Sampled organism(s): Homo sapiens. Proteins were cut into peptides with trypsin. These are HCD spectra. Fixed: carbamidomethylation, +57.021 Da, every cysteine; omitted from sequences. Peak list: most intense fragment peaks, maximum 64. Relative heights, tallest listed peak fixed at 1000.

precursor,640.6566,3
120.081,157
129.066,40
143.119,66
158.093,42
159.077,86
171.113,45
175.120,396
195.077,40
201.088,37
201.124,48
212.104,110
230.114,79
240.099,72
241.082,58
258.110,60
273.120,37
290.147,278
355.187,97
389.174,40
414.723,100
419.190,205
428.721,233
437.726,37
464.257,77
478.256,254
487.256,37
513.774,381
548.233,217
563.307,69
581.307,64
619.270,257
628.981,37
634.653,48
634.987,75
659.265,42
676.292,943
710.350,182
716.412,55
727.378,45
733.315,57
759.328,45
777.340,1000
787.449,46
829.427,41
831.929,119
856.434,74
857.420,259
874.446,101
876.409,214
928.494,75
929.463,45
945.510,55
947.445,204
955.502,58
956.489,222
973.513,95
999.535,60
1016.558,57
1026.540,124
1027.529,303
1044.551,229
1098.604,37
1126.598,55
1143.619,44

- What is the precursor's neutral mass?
  1918.948 Da, the result of (m/z minus 1.00728) times 3.

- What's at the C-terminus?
  It is arginine (R).

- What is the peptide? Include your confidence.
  {"QEALREFVAVTGAEEDR": "confident, 99%"}

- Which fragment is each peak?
  120.081 = immonium F, 129.066 = int. GA, 143.119 = int. VA-CO, 158.093 = y1-NH3, 159.077 = int. TG, 171.113 = int. VA, 175.120 = y1, 201.088 = int. EA, 201.124 = int. VT, 230.114 = a2, 240.099 = b2-H2O, 241.082 = b2-NH3, 258.110 = b2, 273.120 = y2-NH3, 290.147 = y2, 355.187 = b6-H2O 2+, 389.174 = y7 2+, 419.190 = y3, 428.721 = b7-H2O 2+, 437.726 = b7 2+, 478.256 = b8-H2O 2+, 487.256 = b8 2+, 513.774 = b9-H2O 2+, 548.233 = y4, 563.307 = b10-H2O 2+, 581.307 = b5-NH3, 619.270 = y5, 634.653 = precursor-H2O 3+, 634.987 = precursor-H2O 3+ isotope, 659.265 = y6-NH3, 676.292 = y6, 710.350 = b6-NH3, 727.378 = b6, 759.328 = y7-H2O, 777.340 = y7, 831.929 = y15 2+, 856.434 = b7-H2O, 857.420 = b7-NH3, 874.446 = b7, 876.409 = y8, 947.445 = y9, 955.502 = b8-H2O, 956.489 = b8-NH3, 973.513 = b8, 1016.558 = a9, 1026.540 = b9-H2O, 1027.529 = b9-NH3, 1044.551 = b9, 1126.598 = b10-NH3, 1143.619 = b10

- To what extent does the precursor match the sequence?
  The m/z calculates to 640.6534, so the error is +4.9 ppm.